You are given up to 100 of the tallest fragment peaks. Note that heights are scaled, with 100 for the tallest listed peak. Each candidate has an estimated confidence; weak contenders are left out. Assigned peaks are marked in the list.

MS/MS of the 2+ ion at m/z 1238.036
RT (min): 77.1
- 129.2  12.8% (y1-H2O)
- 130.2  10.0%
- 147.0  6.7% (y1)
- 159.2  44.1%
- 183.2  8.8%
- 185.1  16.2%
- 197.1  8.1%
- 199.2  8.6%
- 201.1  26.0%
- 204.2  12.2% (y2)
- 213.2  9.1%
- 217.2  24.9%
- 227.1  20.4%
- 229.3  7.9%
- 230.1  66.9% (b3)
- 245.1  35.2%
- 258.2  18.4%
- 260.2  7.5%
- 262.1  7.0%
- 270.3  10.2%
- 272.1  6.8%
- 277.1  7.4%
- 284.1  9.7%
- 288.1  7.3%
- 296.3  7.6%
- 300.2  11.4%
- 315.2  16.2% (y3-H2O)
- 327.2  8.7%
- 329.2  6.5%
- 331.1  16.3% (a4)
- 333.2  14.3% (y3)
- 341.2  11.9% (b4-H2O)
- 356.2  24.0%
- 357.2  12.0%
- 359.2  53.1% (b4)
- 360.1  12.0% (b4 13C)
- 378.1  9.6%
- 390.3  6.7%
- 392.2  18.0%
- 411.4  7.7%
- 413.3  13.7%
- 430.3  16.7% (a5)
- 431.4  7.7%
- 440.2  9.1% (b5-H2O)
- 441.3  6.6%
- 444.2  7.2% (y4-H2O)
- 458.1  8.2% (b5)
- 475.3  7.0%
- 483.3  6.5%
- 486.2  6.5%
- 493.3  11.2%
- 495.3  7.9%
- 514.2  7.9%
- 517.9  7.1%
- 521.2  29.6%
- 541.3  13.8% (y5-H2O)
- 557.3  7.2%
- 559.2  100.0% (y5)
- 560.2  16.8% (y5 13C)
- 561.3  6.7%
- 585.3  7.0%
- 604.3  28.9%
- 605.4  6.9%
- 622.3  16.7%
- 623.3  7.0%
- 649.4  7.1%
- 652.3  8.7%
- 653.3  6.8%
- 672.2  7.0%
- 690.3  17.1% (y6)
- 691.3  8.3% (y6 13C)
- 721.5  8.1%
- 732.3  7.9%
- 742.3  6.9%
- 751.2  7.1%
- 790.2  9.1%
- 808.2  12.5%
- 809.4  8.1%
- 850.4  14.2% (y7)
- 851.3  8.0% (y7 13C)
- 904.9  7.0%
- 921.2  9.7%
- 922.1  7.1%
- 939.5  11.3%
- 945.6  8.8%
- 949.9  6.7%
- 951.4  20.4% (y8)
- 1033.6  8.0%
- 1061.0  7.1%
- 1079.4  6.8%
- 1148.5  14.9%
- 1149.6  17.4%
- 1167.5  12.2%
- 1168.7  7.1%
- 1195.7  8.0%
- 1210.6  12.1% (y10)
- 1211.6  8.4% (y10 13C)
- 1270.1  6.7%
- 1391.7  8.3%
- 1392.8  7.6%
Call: TGAEVPFFETWMQTC[Carbamidomethyl]MPEEGK, 99%
Modified residues: carbamidomethylation on C15; Calculated monoisotopic mass: 2474.0593 Da; Share of listed intensity explained: 36%; Organism: Homo sapiens; Order not fixed by the main ion series: T1-A3, P6-W11, M12-Q13, P17-E18

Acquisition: Material from Homo sapiens was analysed. Sample conditions: run type: fraction series; strain: HCCLM3; material: cultured cells; health: hepatocellular carcinoma; medium: DMEM with 10% fetal bovine serum; extract: whole-cell lysate tryptic peptides, high-pH reversed-phase fractionated; fraction: 5. Enzyme: trypsin. Tandem mass spectra were obtained on Q Exactive HF by means of HCD fragmentation. Fragment tolerance: 0.5 m/z.